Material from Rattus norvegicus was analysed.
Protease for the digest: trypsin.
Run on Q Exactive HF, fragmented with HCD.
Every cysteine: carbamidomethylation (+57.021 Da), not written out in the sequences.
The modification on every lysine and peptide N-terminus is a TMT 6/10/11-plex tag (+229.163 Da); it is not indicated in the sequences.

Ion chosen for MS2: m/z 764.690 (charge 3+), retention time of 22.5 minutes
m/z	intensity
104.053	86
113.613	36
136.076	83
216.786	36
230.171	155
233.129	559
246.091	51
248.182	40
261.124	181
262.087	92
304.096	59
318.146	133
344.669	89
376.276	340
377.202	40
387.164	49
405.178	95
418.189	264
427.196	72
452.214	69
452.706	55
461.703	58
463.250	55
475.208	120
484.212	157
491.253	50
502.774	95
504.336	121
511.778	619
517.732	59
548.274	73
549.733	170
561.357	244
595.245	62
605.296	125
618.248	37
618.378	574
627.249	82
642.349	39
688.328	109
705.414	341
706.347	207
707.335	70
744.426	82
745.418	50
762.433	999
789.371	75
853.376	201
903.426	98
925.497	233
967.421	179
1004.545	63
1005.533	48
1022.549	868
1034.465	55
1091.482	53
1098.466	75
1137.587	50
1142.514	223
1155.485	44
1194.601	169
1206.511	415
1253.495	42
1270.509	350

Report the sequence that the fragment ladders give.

The precursor is at m/z 764.690, its charge is 3+, and its neutral mass is 2291.048 Da.

y series (read from the C-terminus; start 19.018, water plus a proton):
y1 376.276: +357.258 = K(+229.16)
y2 504.336: +128.060 = Q
y3 561.357: +57.021 = G
y4 618.378: +57.021 = G
y5 705.414: +87.036 = S
y6 762.433: +57.019 = G
y7 925.497: +163.064 = Y
y8 1022.549: +97.052 = P
y9 1137.587: +115.038 = D
y10 1194.601: +57.014 = G
Spacing between the final y ion and MH+: 1097.45 = a gap, left open

Take a proton (1.007) as the start and read the b series from the N-terminus:
b1 377.202: +376.195 = M(+15.99) with the terminal +229.16
b? 491.253: +114.051 = possibly N, or G + G
b? 548.274: +57.021 = G
b? 605.296: +57.022 = G
b? 706.347: +101.051 = T
b? 853.376: +147.029 = M(+15.99)
b? 967.421: +114.045 = N
b? 1098.466: +131.045 = M
b? 1155.485: +57.019 = G
b? 1270.509: +115.024 = D

From these steps alone: M[+15.9949]<gap 114.051>GGTM[+15.9949]NMGDPYGSGGQK.

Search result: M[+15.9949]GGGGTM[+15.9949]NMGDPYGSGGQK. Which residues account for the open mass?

Gap 114.051 -> GG (114.043)
Its calculated mass is 2291.039 Da, and the precursor gives 2291.048.

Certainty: 99%
Identified fragments: 762.433 [y6], 1022.549 [y8], 511.778 [y8^2+], 618.378 [y4], 233.129 [internal PY-CO], 1206.511 [b11-CH4SO], 1270.509 [b11], 705.414 [y5], 376.276 [y1], 561.357 [y3], 925.497 [y7], 706.347 [b6], 853.376 [b7], 261.124 [internal PY], 967.421 [b8], 1194.601 [y10], 230.171 [tag ion], 318.146 [internal PYG], 605.296 [b5], 504.336 [y2], 688.328 [b6-H2O], 903.426 [b8-CH4SO], 502.774 [y8-H2O^2+], 405.178 [internal PYGS], 262.087 [internal M[+15.9949]N], 104.053 [immonium M], 136.076 [immonium Y], 744.426 [y6-H2O], 1098.466 [b9], 548.274 [b4], 1004.545 [y8-H2O], 304.096 [internal MGD], 1034.465 [b9-CH4SO], 463.250 [y7^2+], 1091.482 [b10-CH4SO], 246.091 [internal NM], 1137.587 [y9], 491.253 [b3], 1005.533 [y8-NH3], 1155.485 [b10], 1253.495 [b11-NH3], 377.202 [b1]